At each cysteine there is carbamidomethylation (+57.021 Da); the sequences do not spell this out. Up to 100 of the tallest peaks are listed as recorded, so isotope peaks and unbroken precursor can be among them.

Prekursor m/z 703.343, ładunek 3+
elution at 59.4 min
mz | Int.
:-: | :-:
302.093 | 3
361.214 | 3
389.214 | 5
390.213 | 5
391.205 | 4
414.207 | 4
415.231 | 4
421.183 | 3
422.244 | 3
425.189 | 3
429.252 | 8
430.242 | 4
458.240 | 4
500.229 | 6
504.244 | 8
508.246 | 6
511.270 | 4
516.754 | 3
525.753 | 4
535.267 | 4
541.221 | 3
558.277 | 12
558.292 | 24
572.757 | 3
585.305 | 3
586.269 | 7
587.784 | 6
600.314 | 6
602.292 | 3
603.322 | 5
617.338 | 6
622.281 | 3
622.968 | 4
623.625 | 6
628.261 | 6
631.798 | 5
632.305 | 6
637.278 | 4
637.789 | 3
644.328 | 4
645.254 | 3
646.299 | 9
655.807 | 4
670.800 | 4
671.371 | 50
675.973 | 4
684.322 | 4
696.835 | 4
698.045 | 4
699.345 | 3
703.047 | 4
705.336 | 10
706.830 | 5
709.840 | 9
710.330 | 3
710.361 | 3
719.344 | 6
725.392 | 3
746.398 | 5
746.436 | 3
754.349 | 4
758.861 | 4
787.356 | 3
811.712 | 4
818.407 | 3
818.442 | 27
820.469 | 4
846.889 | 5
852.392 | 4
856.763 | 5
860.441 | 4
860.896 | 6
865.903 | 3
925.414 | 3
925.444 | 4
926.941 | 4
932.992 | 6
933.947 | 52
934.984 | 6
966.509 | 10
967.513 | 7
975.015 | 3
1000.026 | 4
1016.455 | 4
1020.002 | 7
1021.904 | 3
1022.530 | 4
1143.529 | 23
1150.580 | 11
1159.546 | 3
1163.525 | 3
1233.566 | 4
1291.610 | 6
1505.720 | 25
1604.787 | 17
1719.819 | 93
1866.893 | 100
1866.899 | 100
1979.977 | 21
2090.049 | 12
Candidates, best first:
#1 AGLFDVSHMGQFFIEGPGAK	firm
Modified residues: none
Monoisotopic mass: 2107.0197 Da
Share of listed intensity explained: 54%
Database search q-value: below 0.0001
Source protein: Aminomethyltransferase (gcvT, A0A3M7LE30)
Organism: Chryseobacterium nematophagum
Precursor neutral mass: 2107.007 Da
Order not shown by the fragments: A1-G2, G16-K20
Fragment assignments: {"389.21": "b4", "414.21": "b8^2", "429.25": "y5", "504.24": "b5", "508.25": "b10^2", "558.29": "y6", "585.31": "b6-H2O", "603.32": "b6", "622.97": "y17^3", "632.31": "y12-H2O^2", "637.28": "b12-NH3^2", "671.37": "y7", "709.84": "y13^2", "710.33": "b13-H2O^2", "719.34": "b13^2", "818.44": "y8", "925.44": "y17-NH3^2", "933.95": "y17^2", "1143.53": "b11", "1150.58": "y11", "1505.72": "y14", "1604.79": "y15", "1719.82": "y16", "1866.89": "y17", "1979.98": "y18"}

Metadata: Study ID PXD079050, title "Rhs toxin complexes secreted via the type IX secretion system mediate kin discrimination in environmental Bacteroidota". Species of origin: Chryseobacterium nematophagum. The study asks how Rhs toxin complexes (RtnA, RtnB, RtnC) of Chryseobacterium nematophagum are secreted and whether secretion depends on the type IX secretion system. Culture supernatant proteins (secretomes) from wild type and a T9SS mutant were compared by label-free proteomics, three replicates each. Recorded for this sample: material: culture supernatant (secreted proteins); genotype: wild type; time: overnight culture; extract: TCA precipitation. The digesting enzyme was trypsin. The instrument used was timsTOF HT.